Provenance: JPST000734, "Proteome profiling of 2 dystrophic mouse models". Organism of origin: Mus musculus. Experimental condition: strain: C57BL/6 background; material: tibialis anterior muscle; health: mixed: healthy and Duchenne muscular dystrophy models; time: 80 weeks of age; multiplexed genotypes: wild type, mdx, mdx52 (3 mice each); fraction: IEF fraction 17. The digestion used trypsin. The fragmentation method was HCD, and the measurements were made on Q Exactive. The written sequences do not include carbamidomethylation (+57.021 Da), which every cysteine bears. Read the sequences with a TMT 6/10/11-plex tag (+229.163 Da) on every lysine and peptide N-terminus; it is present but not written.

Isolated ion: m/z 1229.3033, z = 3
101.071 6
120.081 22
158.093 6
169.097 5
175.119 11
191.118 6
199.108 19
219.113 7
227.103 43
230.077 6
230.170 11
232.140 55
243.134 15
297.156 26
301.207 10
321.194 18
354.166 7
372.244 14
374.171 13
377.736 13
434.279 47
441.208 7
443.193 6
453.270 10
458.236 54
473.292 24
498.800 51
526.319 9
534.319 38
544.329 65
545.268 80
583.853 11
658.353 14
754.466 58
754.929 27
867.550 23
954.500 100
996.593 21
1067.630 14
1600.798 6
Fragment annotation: 175.119 y1 +R; 232.140 y2 +G; 458.236 y4 +PE; 545.268 y5 +S; 658.353 y6 +I; 954.500 y9 +PAQ; 1600.798 y15; 301.207 b1 +A; 372.244 b2 +A; 473.292 b3 +T; 544.329 b4 +A; 754.466 b6 +PL; 867.550 b7 +L; 996.593 b8 +E; 1067.630 b9 +A; 158.093 y1-NH3; 441.208 y4-NH3; 526.319 b4-H2O; 169.097 internal AP; 191.118 internal AF-CO; 199.108 internal PE-CO; 219.113 internal AF; 227.103 internal PE; 230.077 internal DN; 243.134 internal LE; 297.156 internal PAQ; 374.171 internal PEF; 453.270 internal PLLE; 101.071 Q immonium; 120.081 F immonium; 230.170 whole tag
Candidate peptides:
1. AATAPLLEAVDNLSAFASNPEFSSVPAQISPEGR | strong, 90%
Molecular formula: C160[13C]4H258N41[15N]O54
Theoretical neutral mass: 3684.8838 Da
Error: +1.2 ppm
Matched intensity: 78%
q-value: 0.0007
Taxon: Mus musculus
Observed mass: 3684.888 Da